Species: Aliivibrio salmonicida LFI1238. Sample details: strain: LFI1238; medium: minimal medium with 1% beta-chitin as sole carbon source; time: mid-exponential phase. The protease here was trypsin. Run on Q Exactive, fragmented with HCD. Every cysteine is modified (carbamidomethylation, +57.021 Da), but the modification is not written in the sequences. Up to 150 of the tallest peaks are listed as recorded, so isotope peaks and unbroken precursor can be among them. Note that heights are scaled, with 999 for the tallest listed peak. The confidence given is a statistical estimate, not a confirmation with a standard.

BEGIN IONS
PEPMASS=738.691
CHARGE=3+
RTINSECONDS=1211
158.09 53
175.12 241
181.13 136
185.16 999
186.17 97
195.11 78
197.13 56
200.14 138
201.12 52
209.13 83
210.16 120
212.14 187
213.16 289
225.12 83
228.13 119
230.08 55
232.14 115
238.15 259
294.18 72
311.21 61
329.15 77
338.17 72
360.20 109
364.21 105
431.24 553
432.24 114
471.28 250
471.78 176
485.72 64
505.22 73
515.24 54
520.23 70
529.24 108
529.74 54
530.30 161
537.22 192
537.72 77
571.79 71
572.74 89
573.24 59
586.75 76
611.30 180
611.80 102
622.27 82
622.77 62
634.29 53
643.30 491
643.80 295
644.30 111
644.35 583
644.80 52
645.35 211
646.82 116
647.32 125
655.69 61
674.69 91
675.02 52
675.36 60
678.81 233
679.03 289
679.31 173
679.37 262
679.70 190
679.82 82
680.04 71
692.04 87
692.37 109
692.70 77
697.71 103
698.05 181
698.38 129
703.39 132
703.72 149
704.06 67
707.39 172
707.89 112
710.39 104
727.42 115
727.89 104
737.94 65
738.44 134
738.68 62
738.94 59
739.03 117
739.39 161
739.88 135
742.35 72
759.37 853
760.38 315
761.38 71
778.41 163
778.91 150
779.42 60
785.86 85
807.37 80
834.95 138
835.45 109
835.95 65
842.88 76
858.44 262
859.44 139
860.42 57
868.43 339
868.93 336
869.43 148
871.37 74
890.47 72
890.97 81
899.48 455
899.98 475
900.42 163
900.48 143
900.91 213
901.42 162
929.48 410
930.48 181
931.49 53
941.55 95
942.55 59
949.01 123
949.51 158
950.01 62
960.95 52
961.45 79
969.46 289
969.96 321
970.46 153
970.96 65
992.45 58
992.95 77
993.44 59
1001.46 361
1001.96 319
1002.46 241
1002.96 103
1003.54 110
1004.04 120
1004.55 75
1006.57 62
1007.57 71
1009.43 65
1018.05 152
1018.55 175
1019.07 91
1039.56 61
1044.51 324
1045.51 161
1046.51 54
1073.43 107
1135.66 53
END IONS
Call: LVSDHRDM(+15.99)SLDAVDNVAQGR
Reliability: firm
PTMs: oxidation on M8; Theoretical neutral mass: 2213.0495 Da; Share of listed intensity explained: 53%; Cleavages seen: 14 of 19; Source protein: Protease IV (Endopeptidase IV) (sppA, B6EIH4); Residues: 491-510; Protein's organism: Aliivibrio salmonicida; Neutral mass: 2213.051 Da; Residues the ladder does not order: L1-V2, S3-D4, H5-M8
Explained peaks:
158.09	y1-NH3
175.12	y1
185.16	a2
186.17	a2 iso1
201.12	int SL
213.16	b2
230.08	int DN
232.14	y2
329.15	int VDN
360.20	y3
431.24	y4
432.24	y4 iso1
485.72	b8²⁺
520.23	b9-H2O²⁺
529.24	b9²⁺
529.74	b9²⁺ iso1
530.30	y5
634.29	b11-H2O²⁺
643.30	b11²⁺
643.80	b11²⁺ iso1
644.30	b11²⁺ iso2
644.35	y6
644.80	b11²⁺ iso3
645.35	y6 iso1
678.81	b12²⁺
679.31	b12²⁺ iso1
679.82	b12²⁺ iso2
742.35	y7-NH3
759.37	y7
760.38	y7 iso1
761.38	y7 iso2
785.86	b14²⁺
842.88	b15²⁺
858.44	y8
859.44	y8 iso1
868.43	y16-CH4SO²⁺
868.93	y16-CH4SO²⁺ iso1
869.43	y16-CH4SO²⁺ iso2
900.42	y16²⁺
900.91	y16²⁺ iso1
901.42	y16²⁺ iso2
929.48	y9
930.48	y9 iso1
931.49	y9 iso2
969.46	y18-CH4SO²⁺
969.96	y18-CH4SO²⁺ iso1
970.46	y18-CH4SO²⁺ iso2
970.96	y18-CH4SO²⁺ iso3
992.45	y18-H2O²⁺
992.95	y18-H2O²⁺ iso1
1001.46	y18²⁺
1001.96	y18²⁺ iso1
1002.46	y18²⁺ iso2
1002.96	y18²⁺ iso3
1044.51	y10
1045.51	y10 iso1
1046.51	y10 iso2